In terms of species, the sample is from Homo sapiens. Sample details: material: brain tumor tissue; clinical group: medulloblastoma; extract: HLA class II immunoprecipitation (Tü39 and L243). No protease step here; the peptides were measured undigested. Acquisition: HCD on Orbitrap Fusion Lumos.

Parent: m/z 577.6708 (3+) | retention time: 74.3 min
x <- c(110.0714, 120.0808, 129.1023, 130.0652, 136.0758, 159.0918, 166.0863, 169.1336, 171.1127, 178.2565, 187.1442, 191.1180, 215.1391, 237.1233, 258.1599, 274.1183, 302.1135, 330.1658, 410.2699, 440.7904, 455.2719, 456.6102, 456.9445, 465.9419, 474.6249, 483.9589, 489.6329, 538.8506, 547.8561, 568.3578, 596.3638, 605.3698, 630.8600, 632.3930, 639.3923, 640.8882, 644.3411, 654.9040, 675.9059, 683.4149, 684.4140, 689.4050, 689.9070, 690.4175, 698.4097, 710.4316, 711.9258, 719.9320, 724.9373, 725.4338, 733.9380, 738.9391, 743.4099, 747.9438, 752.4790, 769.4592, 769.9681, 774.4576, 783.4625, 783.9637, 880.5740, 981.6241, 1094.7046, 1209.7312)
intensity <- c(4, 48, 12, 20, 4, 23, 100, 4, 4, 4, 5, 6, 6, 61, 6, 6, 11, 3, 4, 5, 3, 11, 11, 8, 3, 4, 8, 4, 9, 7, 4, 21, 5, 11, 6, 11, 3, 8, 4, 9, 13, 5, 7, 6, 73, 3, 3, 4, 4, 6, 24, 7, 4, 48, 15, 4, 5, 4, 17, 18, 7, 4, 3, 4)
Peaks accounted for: [(120.0808, "immonium F"), (159.0918, "immonium W"), (166.0863, "y(1)+"), (171.1127, "internal-VA"), (187.1442, "internal-TI-CO"), (215.1391, "internal-TI"), (237.1233, "y(2)+"), (274.1183, "internal-DW-CO"), (302.1135, "internal-DW"), (330.1658, "internal-TID"), (440.7904, "b(8)++"), (455.2719, "b(4)+"), (538.8506, "b(10)-H2O++"), (547.8561, "b(10)++"), (568.3578, "b(5)+"), (596.3638, "b(11)-H2O++"), (605.3698, "b(11)++"), (639.3923, "b(6)+"), (689.4050, "b(12)-H2O++"), (689.9070, "b(12)-H2O++ 13C"), (698.4097, "b(12)++"), (738.9391, "b(13)-H2O++"), (747.9438, "b(13)++"), (752.4790, "b(7)+"), (774.4576, "b(14)-H2O++"), (783.4625, "b(14)++"), (783.9637, "b(14)++ 13C"), (880.5740, "b(8)+"), (981.6241, "b(9)+"), (1094.7046, "b(10)+"), (1209.7312, "b(11)+")]
Top hit: [+42.0106]-AGRKLALKTIDWVAF (good)
Molecular formula: C82H131N21O20; Mass error: +1.5 ppm; Intensity explained: 69%; Bond coverage: 11 of 14; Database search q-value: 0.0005; Protein's organism: Homo sapiens; Stretches of unproven order: A1-K4